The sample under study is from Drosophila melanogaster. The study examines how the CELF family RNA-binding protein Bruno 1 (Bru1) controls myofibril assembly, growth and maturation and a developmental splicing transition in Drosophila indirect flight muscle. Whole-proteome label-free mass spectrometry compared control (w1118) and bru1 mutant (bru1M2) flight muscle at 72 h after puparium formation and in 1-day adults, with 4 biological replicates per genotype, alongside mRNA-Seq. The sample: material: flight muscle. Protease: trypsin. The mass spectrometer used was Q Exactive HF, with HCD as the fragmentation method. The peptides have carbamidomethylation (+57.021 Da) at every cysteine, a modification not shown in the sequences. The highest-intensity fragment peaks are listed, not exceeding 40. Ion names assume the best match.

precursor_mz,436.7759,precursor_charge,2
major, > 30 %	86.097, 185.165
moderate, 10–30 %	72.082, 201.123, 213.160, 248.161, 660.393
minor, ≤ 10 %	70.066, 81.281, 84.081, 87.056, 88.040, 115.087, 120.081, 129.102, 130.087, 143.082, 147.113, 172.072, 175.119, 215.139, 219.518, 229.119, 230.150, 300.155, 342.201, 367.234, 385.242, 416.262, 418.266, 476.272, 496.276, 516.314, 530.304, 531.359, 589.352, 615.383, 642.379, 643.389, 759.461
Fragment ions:
imm. V: 72.082
imm. K-NH3: 84.081
imm. L/I: 86.097
y1-H2O: 129.102
y1-NH3: 130.087
y1: 147.113
a2: 185.165
y4-NH3^2: 201.123
b2: 213.160
LT internal: 215.139
VE internal: 229.119
y2-H2O: 230.150
y2: 248.161
ELG internal: 300.155
b3: 342.201
LGLT internal: 385.242
y4: 418.266
y6-H2O: 642.379
y6: 660.393
y7: 759.461
ID: LVELGLTK
Match confidence: 99%
Competing matches: none
Modified residues: none
Neutral mass: 871.537 Da
Residues the ladder does not order: G5-L6